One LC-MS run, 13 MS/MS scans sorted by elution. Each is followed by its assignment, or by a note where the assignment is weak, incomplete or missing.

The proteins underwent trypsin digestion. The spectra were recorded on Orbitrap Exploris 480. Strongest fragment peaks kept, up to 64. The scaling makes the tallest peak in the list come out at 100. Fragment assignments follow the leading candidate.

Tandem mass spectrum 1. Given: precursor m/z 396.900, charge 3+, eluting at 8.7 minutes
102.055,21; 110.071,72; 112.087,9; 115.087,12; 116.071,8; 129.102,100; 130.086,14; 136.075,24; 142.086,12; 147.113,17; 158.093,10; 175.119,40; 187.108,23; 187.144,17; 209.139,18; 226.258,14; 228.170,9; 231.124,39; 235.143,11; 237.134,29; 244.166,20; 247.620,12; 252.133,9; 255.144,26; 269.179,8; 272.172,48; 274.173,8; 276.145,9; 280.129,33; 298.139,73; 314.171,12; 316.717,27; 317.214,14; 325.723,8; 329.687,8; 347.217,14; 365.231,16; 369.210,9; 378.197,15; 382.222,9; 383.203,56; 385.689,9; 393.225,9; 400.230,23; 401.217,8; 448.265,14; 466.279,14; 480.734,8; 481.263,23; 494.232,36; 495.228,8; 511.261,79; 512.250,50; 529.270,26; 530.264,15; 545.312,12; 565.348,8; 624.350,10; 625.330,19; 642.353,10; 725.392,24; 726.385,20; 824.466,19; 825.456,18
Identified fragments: [(102.055, "imm. E"), (110.071, "imm. H"), (112.087, "imm. R-NH3"), (158.093, "y1-NH3"), (175.119, "y1"), (209.139, "internal HV-CO"), (228.170, "b2"), (237.134, "internal HV"), (255.144, "y2-NH3"), (272.172, "y2"), (274.173, "b5²⁺"), (347.217, "b3-H2O"), (365.231, "b3"), (382.222, "y3-H2O"), (383.203, "y3-NH3"), (400.230, "y3"), (448.265, "internal KHVT(-h2o)"), (481.263, "y8²⁺"), (511.261, "y4-H2O"), (512.250, "y4-NH3"), (529.270, "y4"), (545.312, "y9²⁺"), (624.350, "y5-H2O"), (625.330, "y5-NH3"), (642.353, "y5"), (725.392, "y6"), (824.466, "y7")]
Call: VKHVT(-h2o)LEQPR, probability 55% / VKHVTLE(-h2o)QPR, probability 30%

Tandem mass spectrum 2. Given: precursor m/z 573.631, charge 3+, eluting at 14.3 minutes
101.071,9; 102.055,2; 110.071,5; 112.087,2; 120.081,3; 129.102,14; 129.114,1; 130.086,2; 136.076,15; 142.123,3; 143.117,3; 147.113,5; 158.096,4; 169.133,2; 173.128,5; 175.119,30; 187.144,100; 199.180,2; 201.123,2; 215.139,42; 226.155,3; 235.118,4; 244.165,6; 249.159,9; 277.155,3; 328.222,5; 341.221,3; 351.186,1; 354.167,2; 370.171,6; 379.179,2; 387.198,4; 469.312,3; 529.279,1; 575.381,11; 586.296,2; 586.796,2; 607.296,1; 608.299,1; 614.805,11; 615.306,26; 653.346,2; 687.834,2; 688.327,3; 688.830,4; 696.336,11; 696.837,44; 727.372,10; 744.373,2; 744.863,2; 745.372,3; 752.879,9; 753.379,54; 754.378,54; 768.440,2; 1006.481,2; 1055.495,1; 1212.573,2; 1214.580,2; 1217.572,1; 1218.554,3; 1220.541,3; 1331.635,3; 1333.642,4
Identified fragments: [(112.087, "imm. R-NH3"), (129.114, "imm. R"), (136.076, "imm. Y"), (175.119, "y1"), (187.144, "a2"), (215.139, "b2"), (249.159, "internal IY-CO"), (277.155, "internal IY"), (328.222, "b3"), (370.171, "y3-NH3"), (387.198, "y3"), (586.296, "y11²⁺"), (586.796, "y11²⁺ 13C"), (614.805, "y12²⁺"), (696.336, "y13²⁺"), (727.372, "y7"), (752.879, "y14²⁺")]
Call: TIIYGNSSRPSGVPDR, probability 50% / TIIYGSSNRPSGVPDR, probability 30% / TIIYSGNSRPSGVPDR, probability 10%

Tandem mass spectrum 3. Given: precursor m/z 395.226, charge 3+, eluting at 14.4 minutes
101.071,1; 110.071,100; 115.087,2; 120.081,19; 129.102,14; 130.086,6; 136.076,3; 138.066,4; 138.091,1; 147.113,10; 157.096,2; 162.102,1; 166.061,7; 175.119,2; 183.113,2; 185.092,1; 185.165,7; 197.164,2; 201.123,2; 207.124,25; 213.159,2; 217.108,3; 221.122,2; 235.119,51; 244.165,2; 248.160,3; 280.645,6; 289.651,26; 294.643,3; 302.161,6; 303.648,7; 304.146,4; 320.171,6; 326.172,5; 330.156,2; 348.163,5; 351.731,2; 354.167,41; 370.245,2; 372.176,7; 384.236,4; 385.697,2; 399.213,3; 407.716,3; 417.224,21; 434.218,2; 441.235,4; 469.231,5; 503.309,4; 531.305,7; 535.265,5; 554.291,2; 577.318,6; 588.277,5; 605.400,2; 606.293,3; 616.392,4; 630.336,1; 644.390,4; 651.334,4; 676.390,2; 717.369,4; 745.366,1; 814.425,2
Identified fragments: [(175.119, "y1"), (370.245, "b4"), (407.716, "y7²⁺"), (434.218, "y3"), (535.265, "y4"), (630.336, "y5-H2O"), (717.369, "y6"), (814.425, "y7")]
Call: KLGAPS(-h2o)ITC(cam)VR, probability 35%

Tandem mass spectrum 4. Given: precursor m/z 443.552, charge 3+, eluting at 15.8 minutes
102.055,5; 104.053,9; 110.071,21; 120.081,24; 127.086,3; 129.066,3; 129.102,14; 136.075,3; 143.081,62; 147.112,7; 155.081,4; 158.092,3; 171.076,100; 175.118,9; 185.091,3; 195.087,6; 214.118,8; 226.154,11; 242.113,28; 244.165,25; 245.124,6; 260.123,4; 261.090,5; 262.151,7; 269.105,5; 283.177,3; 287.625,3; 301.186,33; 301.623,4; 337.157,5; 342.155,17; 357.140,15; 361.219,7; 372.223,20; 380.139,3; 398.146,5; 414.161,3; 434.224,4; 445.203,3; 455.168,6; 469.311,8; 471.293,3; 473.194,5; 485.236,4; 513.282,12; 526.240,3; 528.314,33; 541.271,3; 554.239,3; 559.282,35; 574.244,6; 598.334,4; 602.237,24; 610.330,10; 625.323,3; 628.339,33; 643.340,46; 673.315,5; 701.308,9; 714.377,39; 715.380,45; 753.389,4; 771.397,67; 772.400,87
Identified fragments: [(102.055, "imm. E"), (104.053, "imm. M"), (110.071, "imm. H"), (120.081, "imm. F"), (158.092, "y1-NH3"), (175.118, "y1"), (245.124, "y2-NH3"), (262.151, "y2"), (301.623, "b5²⁺"), (342.155, "b3"), (361.219, "y3"), (380.139, "internal HME-H2O"), (398.146, "internal HME"), (445.203, "a4"), (455.168, "internal GHME"), (473.194, "b4"), (513.282, "y5-H2O"), (574.244, "a5"), (602.237, "b5"), (610.330, "y6-H2O"), (628.339, "y6"), (673.315, "a6"), (701.308, "b6")]
Call: FGHMEVPS(-h2o)TVSR, probability 45% / FGHMEVPST(-h2o)VSR, probability 45%

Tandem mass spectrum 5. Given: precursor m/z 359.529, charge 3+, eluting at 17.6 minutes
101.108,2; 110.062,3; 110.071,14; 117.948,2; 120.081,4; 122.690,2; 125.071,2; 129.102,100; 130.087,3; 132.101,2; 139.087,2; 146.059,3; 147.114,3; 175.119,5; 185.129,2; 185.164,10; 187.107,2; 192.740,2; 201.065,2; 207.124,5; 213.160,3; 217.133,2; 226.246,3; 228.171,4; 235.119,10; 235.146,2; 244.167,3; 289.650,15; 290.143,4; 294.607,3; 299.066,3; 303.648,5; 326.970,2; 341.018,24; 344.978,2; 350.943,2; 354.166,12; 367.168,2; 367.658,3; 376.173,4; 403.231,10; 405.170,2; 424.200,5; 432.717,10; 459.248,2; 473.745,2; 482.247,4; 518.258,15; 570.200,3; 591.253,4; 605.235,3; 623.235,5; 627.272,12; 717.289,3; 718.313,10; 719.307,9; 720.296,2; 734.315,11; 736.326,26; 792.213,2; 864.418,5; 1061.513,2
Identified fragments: [(101.108, "imm. K"), (132.101, "y1"), (185.164, "a2"), (213.160, "b2"), (403.231, "y3"), (424.200, "y6-NH3²⁺"), (432.717, "y6²⁺"), (482.247, "y7²⁺"), (518.258, "y4"), (605.235, "internal W(diox)DRD"), (718.313, "y5-H2O"), (719.307, "y5-NH3"), (736.326, "y5"), (864.418, "y6")]
Call: IVKW(diox)DRDL, probability 90%
Formula: C48H77N13O15 | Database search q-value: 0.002

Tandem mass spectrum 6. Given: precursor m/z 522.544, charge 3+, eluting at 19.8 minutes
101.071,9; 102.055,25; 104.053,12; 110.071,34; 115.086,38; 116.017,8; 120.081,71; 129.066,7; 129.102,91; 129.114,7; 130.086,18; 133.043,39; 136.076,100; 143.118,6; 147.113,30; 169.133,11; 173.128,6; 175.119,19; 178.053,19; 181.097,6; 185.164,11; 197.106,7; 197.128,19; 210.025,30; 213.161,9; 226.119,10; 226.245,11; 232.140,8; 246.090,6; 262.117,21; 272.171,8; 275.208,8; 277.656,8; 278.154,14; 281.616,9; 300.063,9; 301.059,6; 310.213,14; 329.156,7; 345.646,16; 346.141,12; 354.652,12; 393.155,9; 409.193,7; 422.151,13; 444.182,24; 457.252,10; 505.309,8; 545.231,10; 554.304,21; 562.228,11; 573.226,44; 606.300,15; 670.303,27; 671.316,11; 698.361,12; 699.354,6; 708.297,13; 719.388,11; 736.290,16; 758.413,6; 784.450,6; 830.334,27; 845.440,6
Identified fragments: [(102.055, "imm. E"), (104.053, "imm. M"), (120.081, "imm. F"), (129.102, "y1-H2O"), (129.114, "imm. R"), (130.086, "y1-NH3"), (133.043, "imm. C(cam)"), (136.076, "imm. Y"), (147.113, "y1"), (197.106, "b2-NH3"), (278.154, "y2"), (329.156, "b3"), (409.193, "y3"), (422.151, "internal C(cam)FN"), (444.182, "b4"), (545.231, "a5"), (573.226, "b5"), (670.303, "y5"), (708.297, "a6"), (736.290, "b6"), (830.334, "y6")]
Call: GRN(deam)DEYC(cam)FNMMK, probability 98%
Formula: C64H96N18O22S3 | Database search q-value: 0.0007

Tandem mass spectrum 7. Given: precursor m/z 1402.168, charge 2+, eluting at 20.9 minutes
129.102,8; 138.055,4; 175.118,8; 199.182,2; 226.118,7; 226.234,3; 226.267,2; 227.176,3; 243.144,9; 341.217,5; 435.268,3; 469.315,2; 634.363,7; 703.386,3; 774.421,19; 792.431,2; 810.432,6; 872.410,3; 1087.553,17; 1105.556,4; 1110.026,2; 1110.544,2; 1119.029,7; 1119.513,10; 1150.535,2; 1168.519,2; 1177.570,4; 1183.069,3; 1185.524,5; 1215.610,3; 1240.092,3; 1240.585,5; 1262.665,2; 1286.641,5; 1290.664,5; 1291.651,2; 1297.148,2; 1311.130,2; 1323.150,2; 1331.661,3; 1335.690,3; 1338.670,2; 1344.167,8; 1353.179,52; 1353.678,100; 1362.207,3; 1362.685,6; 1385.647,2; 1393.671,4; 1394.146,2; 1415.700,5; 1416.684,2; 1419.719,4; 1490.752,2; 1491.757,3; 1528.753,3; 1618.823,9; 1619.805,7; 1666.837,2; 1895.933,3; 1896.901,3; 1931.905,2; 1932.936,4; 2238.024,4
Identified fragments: [(175.118, "y1"), (199.182, "a2"), (226.118, "internal QP"), (227.176, "b2"), (243.144, "internal NK"), (341.217, "b3"), (435.268, "y3"), (469.315, "b4"), (634.363, "y5"), (703.386, "y6-H3PO4"), (774.421, "y7-H3PO4"), (792.431, "b7-H2O"), (810.432, "b7"), (872.410, "y7"), (1087.553, "y10-H3PO4"), (1119.029, "y20-H3PO4²⁺"), (1168.519, "y10-NH3"), (1177.570, "b10"), (1183.069, "y21-H3PO4²⁺"), (1185.524, "y10"), (1215.610, "y11-H3PO4"), (1240.092, "y22-H3PO4²⁺"), (1240.585, "y22-H3PO4²⁺ 13C"), (1262.665, "a11"), (1286.641, "y12-H3PO4"), (1290.664, "b11"), (1353.179, "precursor-H3PO4²⁺"), (1353.678, "precursor-H3PO4²⁺ 13C"), (1393.671, "precursor-NH3²⁺"), (1415.700, "y13-H3PO4"), (1419.719, "b12"), (1490.752, "b13"), (1491.757, "b13 13C"), (1528.753, "y14-H3PO4"), (1618.823, "b14"), (1895.933, "y17-H3PO4"), (1931.905, "b17")]
Call: ILNKPEDETHLEAQPTDAS(ph)AQFIR, probability 99%
Formula: C118H188N33O44P | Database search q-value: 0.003

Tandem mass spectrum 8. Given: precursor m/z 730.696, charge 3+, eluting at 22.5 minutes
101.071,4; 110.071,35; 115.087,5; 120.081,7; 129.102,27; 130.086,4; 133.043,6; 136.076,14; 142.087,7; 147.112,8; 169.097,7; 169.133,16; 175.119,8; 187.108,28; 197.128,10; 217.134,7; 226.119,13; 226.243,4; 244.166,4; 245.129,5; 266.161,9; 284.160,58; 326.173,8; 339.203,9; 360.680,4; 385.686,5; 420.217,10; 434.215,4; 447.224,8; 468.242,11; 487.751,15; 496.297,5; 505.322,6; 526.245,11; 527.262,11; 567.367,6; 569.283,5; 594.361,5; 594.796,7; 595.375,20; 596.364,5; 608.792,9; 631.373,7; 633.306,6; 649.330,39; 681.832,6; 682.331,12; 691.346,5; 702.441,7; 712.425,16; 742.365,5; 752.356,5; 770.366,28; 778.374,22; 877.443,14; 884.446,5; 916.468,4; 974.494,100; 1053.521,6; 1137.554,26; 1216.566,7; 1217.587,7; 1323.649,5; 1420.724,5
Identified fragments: [(110.071, "imm. H"), (120.081, "imm. F"), (136.076, "imm. Y"), (169.133, "internal PV-CO"), (175.119, "y1"), (197.128, "internal PV"), (217.134, "internal PF-CO"), (245.129, "internal PF"), (266.161, "b2"), (284.160, "internal PK(cm)"), (326.173, "internal PVE"), (385.686, "b6²⁺"), (434.215, "b7²⁺"), (447.224, "internal PK(cm)Y"), (487.751, "y8²⁺"), (526.245, "b4"), (527.262, "b8²⁺"), (569.283, "y9²⁺"), (608.792, "b9²⁺"), (649.330, "y5"), (691.346, "internal PFPK(cm)Y"), (742.365, "a6"), (752.356, "b6-H2O"), (770.366, "b6"), (778.374, "y6"), (877.443, "y7"), (974.494, "y8"), (1053.521, "b8"), (1137.554, "y9"), (1323.649, "y10"), (1420.724, "y11")]
Call: HKEMPFPK(cm)YPVEPFTER, probability 75%

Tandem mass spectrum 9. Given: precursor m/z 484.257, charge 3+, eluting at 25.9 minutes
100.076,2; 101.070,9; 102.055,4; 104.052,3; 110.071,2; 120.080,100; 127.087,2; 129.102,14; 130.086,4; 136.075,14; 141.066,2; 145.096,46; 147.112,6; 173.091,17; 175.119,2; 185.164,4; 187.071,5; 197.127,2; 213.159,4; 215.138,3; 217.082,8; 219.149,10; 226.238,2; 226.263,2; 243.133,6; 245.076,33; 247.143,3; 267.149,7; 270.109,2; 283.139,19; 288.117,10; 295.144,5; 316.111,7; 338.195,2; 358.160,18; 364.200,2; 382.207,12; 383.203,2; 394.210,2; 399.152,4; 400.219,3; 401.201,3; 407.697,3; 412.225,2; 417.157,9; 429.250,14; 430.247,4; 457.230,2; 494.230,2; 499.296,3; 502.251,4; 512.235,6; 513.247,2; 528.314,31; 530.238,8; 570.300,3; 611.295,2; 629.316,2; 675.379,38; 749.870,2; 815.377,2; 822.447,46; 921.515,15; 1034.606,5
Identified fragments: [(102.055, "imm. E"), (120.080, "imm. F"), (129.102, "y1-H2O"), (130.086, "y1-NH3"), (145.096, "a2"), (147.112, "y1"), (173.091, "b2"), (185.164, "internal LV-CO"), (187.071, "internal AD"), (213.159, "internal LV"), (215.138, "internal EL-CO"), (217.082, "internal DE-CO"), (219.149, "internal VF-CO"), (243.133, "internal EL"), (245.076, "internal DE"), (247.143, "internal VF"), (267.149, "internal FF-CO"), (270.109, "b3-H2O"), (283.139, "internal N(-nh3)GK"), (288.117, "b3"), (295.144, "internal FF"), (316.111, "internal ADE"), (338.195, "y6²⁺"), (358.160, "internal DEL"), (382.207, "internal VN(-nh3)GK"), (394.210, "internal VFF"), (399.152, "b4-H2O"), (412.225, "y4-NH3"), (417.157, "b4"), (429.250, "y4"), (457.230, "internal DELV"), (502.251, "a5"), (512.235, "b5-H2O"), (528.314, "y5"), (530.238, "b5"), (611.295, "b6-H2O"), (629.316, "b6"), (675.379, "y6"), (822.447, "y7"), (921.515, "y8"), (1034.606, "y9")]
Call: TADELVFFVN(-nh3)GKK, probability 60%

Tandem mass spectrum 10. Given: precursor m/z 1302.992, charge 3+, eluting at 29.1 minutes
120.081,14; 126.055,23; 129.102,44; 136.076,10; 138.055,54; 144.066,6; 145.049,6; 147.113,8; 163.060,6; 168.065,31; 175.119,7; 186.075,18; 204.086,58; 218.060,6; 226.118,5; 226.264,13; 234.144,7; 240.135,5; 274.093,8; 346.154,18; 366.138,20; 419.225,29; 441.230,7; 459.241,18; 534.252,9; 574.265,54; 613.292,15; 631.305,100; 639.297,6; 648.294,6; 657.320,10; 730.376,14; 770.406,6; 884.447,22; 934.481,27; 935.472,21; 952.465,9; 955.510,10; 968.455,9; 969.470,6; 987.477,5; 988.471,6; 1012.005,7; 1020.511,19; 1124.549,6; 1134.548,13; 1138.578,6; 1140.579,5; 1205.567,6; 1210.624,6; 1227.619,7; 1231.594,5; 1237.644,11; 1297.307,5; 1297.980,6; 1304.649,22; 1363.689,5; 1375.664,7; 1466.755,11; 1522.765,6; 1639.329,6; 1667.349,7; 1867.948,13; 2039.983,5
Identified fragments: [(120.081, "imm. F"), (129.102, "y1-H2O"), (136.076, "imm. Y"), (147.113, "y1"), (218.060, "b2"), (234.144, "y2"), (346.154, "b3"), (419.225, "y4"), (441.230, "b4-H2O"), (459.241, "b4"), (534.252, "y5"), (574.265, "b5"), (613.292, "y6-H2O"), (631.305, "y6"), (639.297, "b12-H2O²⁺"), (648.294, "b12²⁺"), (730.376, "y7"), (934.481, "y17²⁺"), (969.470, "y9-H2O"), (987.477, "y9"), (1012.005, "b18-NH3²⁺"), (1020.511, "b18²⁺"), (1134.548, "y10"), (1297.307, "precursor-NH3³⁺"), (1375.664, "y12"), (1667.349, "y30²⁺"), (1867.948, "y17"), (2039.983, "b18")]
Call: C(cam)GKLDPTYTSATLLFQKDPPANIQLFQEVPN(deam)GQSK, probability 90%
Formula: C174H272N44O56S | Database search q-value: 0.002

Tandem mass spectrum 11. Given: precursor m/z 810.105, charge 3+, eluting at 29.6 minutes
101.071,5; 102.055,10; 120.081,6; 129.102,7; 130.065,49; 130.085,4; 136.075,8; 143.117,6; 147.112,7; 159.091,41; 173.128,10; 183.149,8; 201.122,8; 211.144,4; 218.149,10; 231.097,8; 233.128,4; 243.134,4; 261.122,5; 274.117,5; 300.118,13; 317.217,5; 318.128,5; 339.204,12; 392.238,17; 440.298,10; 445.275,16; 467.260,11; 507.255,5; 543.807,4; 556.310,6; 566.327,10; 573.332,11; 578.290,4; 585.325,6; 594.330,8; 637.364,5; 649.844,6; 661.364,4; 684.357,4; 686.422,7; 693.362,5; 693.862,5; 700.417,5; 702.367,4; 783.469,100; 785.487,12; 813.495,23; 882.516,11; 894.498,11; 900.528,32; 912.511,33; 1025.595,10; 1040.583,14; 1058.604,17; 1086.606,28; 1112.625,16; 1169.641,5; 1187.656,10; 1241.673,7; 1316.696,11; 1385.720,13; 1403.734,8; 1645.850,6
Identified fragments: [(101.071, "imm. Q"), (102.055, "imm. E"), (129.102, "y1-H2O"), (130.085, "y1-NH3"), (136.075, "imm. Y"), (143.117, "a2"), (147.112, "y1"), (159.091, "imm. W"), (183.149, "internal PL-CO"), (201.122, "y2-NH3"), (211.144, "internal PL"), (218.149, "y2"), (231.097, "internal TE"), (233.128, "internal PY-CO"), (243.134, "internal LE"), (261.122, "internal PY"), (274.117, "internal SW"), (300.118, "internal TES-H2O"), (317.217, "y3"), (318.128, "internal TES"), (339.204, "internal PLQ"), (392.238, "y8²⁺"), (440.298, "b4"), (445.275, "y5"), (467.260, "internal PLQGA"), (543.807, "b9²⁺"), (556.310, "y6-NH3"), (566.327, "internal PLQGAV"), (573.332, "y6"), (585.325, "b10-H2O²⁺"), (594.330, "b10²⁺"), (649.844, "b11-H2O²⁺"), (686.422, "y7"), (693.362, "b12-H2O²⁺"), (693.862, "b12-H2O²⁺ 13C"), (700.417, "b6"), (702.367, "b12²⁺"), (783.469, "y8"), (813.495, "b7"), (882.516, "b8-H2O"), (894.498, "y9-H2O"), (900.528, "b8"), (912.511, "y9"), (1025.595, "y10"), (1058.604, "a9"), (1086.606, "b9"), (1112.625, "y11"), (1169.641, "b10-H2O"), (1187.656, "b10"), (1241.673, "y12"), (1316.696, "b11"), (1385.720, "b12-H2O"), (1403.734, "b12"), (1645.850, "b14")]
Call: GILRPYLSWTESLEPLQGAVAK, probability 90%
Formula: C112H178N28O32 | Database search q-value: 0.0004

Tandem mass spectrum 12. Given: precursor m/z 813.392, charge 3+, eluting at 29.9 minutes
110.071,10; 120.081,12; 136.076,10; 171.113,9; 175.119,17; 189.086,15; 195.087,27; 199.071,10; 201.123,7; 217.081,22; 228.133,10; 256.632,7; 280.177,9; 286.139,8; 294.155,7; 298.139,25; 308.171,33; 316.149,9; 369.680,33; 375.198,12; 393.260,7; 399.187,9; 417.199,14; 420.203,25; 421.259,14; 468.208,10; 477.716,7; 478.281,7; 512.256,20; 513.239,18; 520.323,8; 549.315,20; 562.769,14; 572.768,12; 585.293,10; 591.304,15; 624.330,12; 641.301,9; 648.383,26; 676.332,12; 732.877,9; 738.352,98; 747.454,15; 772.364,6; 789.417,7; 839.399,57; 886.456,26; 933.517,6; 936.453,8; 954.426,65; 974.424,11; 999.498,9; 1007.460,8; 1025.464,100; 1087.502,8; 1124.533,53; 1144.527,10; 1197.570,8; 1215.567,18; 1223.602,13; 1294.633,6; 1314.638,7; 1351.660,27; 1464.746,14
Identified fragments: [(110.071, "imm. H"), (171.113, "internal IG"), (175.119, "y1"), (189.086, "a2"), (195.087, "internal GH"), (199.071, "b2-H2O"), (201.123, "internal TV"), (217.081, "b2"), (228.133, "internal GAV"), (256.632, "y4²⁺"), (286.139, "internal VAD"), (294.155, "internal VGH"), (298.139, "b3-H2O"), (308.171, "internal GHI"), (316.149, "b3"), (369.680, "y6²⁺"), (375.198, "y3"), (399.187, "b4-H2O"), (417.199, "b4"), (420.203, "y7²⁺"), (477.716, "y8²⁺"), (512.256, "y4"), (513.239, "y9²⁺"), (562.769, "y10²⁺"), (572.768, "b11²⁺"), (641.301, "y5"), (676.332, "y13²⁺"), (732.877, "y14²⁺"), (738.352, "y6"), (789.417, "y15²⁺"), (839.399, "y7"), (886.456, "y17²⁺"), (954.426, "y8"), (974.424, "b9"), (1007.460, "y9-H2O"), (1025.464, "y9"), (1087.502, "b10"), (1124.533, "y10"), (1144.527, "b11"), (1215.567, "b12"), (1223.602, "y11"), (1294.633, "y12"), (1314.638, "b13"), (1351.660, "y13"), (1464.746, "y14")]
Call: DTVTC(triox)VGHIIGAVVADTPEHAER, probability 90%
Formula: C101H164N30O38S

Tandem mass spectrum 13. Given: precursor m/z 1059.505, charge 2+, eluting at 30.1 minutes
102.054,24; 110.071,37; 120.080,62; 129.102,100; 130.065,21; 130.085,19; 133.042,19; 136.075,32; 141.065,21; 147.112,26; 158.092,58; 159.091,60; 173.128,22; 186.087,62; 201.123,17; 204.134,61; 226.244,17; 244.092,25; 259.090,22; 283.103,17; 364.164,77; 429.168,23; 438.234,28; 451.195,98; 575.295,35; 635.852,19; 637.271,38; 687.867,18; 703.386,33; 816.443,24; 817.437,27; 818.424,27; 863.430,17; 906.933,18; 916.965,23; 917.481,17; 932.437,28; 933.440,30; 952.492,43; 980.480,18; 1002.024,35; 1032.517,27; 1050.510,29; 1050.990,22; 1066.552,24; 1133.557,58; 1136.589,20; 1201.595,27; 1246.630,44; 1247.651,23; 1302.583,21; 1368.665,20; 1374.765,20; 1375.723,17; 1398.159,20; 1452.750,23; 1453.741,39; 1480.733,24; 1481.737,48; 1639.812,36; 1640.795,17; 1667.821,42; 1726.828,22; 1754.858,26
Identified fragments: none made
Call: none found